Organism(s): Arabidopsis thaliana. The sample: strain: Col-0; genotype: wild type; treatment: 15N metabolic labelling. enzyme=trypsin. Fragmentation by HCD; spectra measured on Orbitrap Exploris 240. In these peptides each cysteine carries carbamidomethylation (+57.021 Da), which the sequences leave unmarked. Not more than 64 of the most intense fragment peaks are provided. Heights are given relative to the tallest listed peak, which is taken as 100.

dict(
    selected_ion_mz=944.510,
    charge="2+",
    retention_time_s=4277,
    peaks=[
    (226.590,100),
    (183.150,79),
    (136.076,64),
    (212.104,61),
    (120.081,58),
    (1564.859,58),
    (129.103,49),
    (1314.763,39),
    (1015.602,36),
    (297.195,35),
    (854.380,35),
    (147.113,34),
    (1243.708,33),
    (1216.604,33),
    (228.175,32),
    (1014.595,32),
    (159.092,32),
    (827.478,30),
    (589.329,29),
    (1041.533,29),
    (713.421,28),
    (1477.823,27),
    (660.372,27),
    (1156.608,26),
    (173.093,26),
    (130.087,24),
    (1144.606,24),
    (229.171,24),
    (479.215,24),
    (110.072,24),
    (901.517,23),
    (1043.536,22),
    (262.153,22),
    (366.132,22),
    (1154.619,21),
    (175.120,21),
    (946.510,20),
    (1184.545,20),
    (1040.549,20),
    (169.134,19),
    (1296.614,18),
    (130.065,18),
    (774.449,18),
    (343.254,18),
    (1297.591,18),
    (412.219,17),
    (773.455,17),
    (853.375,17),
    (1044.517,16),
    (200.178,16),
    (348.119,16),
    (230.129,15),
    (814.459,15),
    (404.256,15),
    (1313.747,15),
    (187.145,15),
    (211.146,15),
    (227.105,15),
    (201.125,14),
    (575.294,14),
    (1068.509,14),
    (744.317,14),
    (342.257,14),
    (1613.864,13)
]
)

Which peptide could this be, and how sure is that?
1. GGPISYADIIQLAGQSAVK - 99%

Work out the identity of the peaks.
147.113 y1, 404.256 y4, 589.329 y6, 660.372 y7, 773.455 y8, 901.517 y9, 1014.595 y10, 1313.747 y13, 212.104 b3, 412.219 b5, 575.294 b6, 129.103 y1-H2O, 130.087 y1-NH3, 136.076 imm. Y, 1015.602 y10 M+1

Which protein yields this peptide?
Thylakoid lumenal 29 kDa protein, chloroplastic (TL29, P82281), residues 174 to 192 (shared; other genes: 2).

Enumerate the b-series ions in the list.
b3, b5 and b6.

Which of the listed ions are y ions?
y1, y4, y6, y7, y8, y9, y10 and y13.

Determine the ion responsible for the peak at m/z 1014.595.
m/z 1014.595 = y10; the last 10 residues (IQLAGQSAVK), charge 1+.